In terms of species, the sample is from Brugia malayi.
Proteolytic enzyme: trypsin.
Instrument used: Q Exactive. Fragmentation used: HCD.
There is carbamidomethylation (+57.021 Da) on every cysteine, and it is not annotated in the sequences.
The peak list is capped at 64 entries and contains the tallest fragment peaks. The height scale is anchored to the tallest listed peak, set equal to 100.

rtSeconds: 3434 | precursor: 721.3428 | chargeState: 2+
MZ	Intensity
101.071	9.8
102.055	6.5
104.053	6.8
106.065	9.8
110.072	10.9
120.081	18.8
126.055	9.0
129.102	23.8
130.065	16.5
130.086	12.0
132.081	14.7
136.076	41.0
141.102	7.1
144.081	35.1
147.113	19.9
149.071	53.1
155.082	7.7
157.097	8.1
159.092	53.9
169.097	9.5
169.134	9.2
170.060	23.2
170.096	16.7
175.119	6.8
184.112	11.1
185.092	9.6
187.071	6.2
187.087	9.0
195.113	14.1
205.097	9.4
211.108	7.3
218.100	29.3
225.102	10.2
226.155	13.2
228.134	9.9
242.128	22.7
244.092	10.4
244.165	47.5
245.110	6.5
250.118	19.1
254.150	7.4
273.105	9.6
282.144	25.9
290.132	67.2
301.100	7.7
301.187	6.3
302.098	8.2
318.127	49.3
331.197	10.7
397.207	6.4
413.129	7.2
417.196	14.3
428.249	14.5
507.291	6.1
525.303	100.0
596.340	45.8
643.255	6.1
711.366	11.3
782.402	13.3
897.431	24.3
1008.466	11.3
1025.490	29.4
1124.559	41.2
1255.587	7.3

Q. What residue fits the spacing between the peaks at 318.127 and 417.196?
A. Gap 99.069: valine (V), residue mass 99.068.

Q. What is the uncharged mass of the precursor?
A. It comes to 1440.671 Da, via (m/z − 1.00728) × 2.

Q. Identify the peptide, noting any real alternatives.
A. WMVQDADAPPSPK - 0.99

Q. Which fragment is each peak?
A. 147.113 y1, 244.165 y2, 331.197 y3, 428.249 y4, 525.303 y5, 596.340 y6, 711.366 y7, 782.402 y8, 897.431 y9, 1025.490 y10, 1124.559 y11, 1255.587 y12, 318.127 b2, 417.196 b3, 129.102 y1-H2O, 130.086 y1-NH3, 226.155 y2-H2O, 507.291 y5-H2O, 1008.466 y10-NH3, 643.255 b5-NH3, 290.132 a2, 141.102 AP-CO internal, 157.097 PS-CO internal, 169.097 AP internal, 185.092 PS internal, 187.071 DA internal, 195.113 PP internal, 228.134 VQ internal, 244.092 QD internal, 282.144 PPS internal, 302.098 DAD internal, 101.071 imm(Q), 104.053 imm(M), 159.092 imm(W)

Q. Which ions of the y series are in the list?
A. y1, y2, y3, y4, y5, y6, y7, y8, y9, y10, y11 and y12.

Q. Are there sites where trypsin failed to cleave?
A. Count: 0.

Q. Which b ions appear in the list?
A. b2 and b3.

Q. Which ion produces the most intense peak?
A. Peak m/z 525.303 -> y5: the last 5 residues (PPSPK), charge 1+.